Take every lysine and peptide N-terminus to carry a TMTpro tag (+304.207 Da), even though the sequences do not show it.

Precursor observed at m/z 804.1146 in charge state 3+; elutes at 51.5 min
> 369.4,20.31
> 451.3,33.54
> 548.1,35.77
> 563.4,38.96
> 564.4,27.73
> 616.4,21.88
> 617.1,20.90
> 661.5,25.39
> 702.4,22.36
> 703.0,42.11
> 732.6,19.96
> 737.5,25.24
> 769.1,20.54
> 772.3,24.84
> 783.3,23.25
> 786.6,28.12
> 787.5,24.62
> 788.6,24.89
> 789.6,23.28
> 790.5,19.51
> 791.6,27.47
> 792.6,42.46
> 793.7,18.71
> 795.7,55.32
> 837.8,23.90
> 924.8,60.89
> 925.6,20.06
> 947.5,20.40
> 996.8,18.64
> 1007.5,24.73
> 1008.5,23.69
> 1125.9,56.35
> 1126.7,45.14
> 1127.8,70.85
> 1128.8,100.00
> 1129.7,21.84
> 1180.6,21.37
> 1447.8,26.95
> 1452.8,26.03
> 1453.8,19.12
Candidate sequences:
- KPLFHGDSEIDQLFR: near certain, 99%
Modified residues: only the fixed ones
Elemental formula: C98[13C]14H174N24[15N]4O30
Mass error: -3.4 ppm
Matched intensity: 29%
From protein: Cyclin-dependent kinase 1 (CDK1, P06493)
Taxon: Homo sapiens
Fragment annotation: 924.8 is b11²⁺; 563.4 is y4; 548.1 is b4²⁺; 791.6 is y6; 661.5 is y5-NH3; 737.5 is b1; 1007.5 is y8; 837.8 is y14²⁺; 702.4 is b7²⁺; 616.4 is b5²⁺; 947.5 is b3; 369.4 is b1²⁺; 732.6 is y12²⁺

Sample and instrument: Organism(s): Homo sapiens. Conditions of this sample: strain: HEK293T; material: cultured cells; extract: AHA-labelled newly synthesized proteins, streptavidin enrichment. The proteins had been digested by trypsin. The fragmentation method was CID, and the measurements were made on Orbitrap Fusion Lumos. The fragment scans are low resolution (about ±0.5 m/z).